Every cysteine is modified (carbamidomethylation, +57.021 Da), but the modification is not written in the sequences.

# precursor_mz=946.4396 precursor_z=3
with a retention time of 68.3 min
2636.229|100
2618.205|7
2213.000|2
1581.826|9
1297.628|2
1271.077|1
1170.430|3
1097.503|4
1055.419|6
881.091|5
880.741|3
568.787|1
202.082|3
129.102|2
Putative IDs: {"SNPPTQSGVTWLSALKDPESTCCSSK": 0.60, "another sequence or form": 0.40}
Measured neutral mass: 2836.297 Da
Fragment annotation: 2636.229 is y24, 2618.205 is y24-H2O, 1055.419 is y9, 202.082 is b2, 1170.430 is y10, 2213.000 is y20, 129.102 is y1-H2O

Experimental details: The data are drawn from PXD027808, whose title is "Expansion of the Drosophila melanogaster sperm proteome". Taxon: Drosophila melanogaster. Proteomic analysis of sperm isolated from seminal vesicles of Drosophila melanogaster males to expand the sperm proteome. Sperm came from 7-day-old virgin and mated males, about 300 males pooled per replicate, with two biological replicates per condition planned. Recorded for this sample: strain: w1118; material: sperm from seminal vesicles; time: 7 days old; medium: cornmeal medium. Protease for the digest: trypsin. Note that the instrument was Q Exactive.